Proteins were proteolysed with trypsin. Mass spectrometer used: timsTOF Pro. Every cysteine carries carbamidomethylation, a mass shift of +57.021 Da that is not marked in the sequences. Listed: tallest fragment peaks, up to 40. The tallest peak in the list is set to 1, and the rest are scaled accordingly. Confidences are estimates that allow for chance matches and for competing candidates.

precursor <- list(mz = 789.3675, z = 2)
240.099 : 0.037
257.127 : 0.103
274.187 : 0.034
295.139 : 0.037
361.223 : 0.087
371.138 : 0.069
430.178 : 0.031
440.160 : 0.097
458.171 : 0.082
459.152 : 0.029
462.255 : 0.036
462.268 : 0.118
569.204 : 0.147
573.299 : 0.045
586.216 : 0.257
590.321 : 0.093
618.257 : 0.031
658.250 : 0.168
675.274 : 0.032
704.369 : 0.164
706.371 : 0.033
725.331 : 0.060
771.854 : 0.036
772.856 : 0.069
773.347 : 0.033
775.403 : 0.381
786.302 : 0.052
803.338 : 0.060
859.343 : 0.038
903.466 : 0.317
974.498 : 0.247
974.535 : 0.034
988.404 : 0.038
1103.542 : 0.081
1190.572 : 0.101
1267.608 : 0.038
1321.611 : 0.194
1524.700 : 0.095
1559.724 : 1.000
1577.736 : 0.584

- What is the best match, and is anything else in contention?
  QQMSEAQANQTSVR
Conf.: very high, 99%

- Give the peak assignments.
  240.099 is b2-NH3+ | 257.127 is b2+ | 274.187 is y2+ | 361.223 is y3+ | 371.138 is b3-NH3+ | 458.171 is b4-NH3+ | 462.268 is y4+ | 573.299 is y5-NH3+ | 590.321 is y5+ | 658.250 is b6-NH3+ | 675.274 is b6+ | 704.369 is y6+ | 725.331 is y13++ | 775.403 is y7+ | 786.302 is b7-NH3+ | 803.338 is b7+ | 903.466 is y8+ | 974.498 is y9+ | 988.404 is b9+ | 1103.542 is y10+ | 1190.572 is y11+ | 1321.611 is y12+ | 1577.736 is parent+